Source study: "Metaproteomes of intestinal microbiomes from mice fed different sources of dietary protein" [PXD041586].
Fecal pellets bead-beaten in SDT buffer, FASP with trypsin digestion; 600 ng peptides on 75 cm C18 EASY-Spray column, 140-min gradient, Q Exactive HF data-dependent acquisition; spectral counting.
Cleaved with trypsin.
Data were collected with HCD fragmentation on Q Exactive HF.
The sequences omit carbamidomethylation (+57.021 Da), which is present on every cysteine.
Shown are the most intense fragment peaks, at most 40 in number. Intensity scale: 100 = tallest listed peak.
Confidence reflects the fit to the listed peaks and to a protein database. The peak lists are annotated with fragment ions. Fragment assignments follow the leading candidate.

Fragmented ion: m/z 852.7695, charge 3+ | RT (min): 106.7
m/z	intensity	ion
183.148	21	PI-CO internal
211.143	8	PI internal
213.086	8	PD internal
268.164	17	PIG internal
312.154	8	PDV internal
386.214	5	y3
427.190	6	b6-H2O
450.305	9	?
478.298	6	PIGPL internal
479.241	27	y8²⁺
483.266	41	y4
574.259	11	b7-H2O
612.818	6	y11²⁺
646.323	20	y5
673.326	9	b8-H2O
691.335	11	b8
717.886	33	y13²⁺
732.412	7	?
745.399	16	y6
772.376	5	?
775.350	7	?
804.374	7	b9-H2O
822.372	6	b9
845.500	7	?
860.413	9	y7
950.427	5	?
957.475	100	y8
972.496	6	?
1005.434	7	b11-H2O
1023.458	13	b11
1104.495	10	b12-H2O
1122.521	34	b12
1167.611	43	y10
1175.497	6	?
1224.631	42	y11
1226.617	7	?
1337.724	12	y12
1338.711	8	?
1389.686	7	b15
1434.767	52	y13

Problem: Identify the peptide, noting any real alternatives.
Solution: TASGGAFVMSNVPIGPLPDVYPPNR
Estimated confidence: 99%